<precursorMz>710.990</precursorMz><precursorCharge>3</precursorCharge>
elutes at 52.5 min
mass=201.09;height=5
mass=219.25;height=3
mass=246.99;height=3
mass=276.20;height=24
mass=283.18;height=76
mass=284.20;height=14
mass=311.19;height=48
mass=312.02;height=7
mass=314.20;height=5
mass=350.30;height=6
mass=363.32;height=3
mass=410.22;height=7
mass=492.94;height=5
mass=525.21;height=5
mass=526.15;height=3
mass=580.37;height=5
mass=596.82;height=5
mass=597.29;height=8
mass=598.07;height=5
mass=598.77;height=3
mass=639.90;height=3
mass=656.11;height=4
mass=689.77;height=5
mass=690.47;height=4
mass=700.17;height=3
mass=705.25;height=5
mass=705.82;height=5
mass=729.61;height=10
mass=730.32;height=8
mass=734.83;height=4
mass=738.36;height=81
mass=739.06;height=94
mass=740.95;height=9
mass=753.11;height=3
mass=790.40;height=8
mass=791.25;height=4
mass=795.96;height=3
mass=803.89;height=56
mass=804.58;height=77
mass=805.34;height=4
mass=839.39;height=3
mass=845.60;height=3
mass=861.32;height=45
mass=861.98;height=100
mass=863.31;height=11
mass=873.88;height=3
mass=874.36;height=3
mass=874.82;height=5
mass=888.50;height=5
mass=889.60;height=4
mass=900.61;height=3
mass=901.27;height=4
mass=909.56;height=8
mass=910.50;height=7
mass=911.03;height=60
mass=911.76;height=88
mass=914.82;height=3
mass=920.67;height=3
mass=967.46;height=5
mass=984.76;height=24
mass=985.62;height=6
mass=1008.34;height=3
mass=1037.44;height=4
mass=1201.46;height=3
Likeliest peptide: YFVDMPGEMRDQGVTETR
P(correct): 0.99
PTMs: none; Formula: C90H139N25O31S2; Calculated mass: 2129.9510 Da; Matched intensity: 44%; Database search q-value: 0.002; Observed mass: 2129.948 Da
Interpreted peaks: {"276.20": "y_2", "790.40": "y_7", "596.82": "y_10^2", "689.77": "y_12^2", "738.36": "y_13^2", "803.89": "y_14^2", "861.32": "y_15^2", "911.03": "y_16^2", "984.76": "y_17^2", "311.19": "b_2", "410.22": "b_3", "525.21": "b_4", "729.61": "y_13-18^2", "283.18": "a_2", "791.25": "y_7 13C"}

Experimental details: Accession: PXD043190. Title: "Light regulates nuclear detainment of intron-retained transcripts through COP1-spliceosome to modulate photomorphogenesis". The biological source of the sample is Arabidopsis thaliana. The sample: genotype: DCS5 overexpression (YFP tag); treatment: immunoprecipitation bait DCS5 (YFP tag). Digestion protease: trypsin. Instrument = Orbitrap Fusion; fragmentation = HCD. Fragment masses are of low resolution, good to about 0.5 m/z.